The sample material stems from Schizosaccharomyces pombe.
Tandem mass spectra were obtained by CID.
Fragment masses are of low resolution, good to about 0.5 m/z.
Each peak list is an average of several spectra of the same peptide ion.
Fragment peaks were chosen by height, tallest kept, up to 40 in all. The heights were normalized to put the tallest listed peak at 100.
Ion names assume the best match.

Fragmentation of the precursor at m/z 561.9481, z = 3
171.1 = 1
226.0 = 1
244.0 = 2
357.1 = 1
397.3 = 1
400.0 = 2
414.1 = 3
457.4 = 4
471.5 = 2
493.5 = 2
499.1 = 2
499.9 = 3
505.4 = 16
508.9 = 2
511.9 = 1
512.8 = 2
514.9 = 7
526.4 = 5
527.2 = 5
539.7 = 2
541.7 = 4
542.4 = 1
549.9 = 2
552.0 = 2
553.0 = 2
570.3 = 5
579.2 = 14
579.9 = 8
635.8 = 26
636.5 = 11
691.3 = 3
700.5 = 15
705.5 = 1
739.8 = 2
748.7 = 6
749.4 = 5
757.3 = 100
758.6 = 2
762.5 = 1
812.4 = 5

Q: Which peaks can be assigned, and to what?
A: 757.3: y(13)++, 635.8: y(11)++, 505.4: y(13)+++, 700.5: y(12)++, 579.2: y(10)++, 514.9: y(9)++, 527.2: b(5), 570.3: y(10)-H2O++, 457.4: y(8)++, 691.3: y(12)-H2O++, 414.1: b(4)

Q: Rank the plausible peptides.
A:
* AVNELEDDNGRPLNK (99%)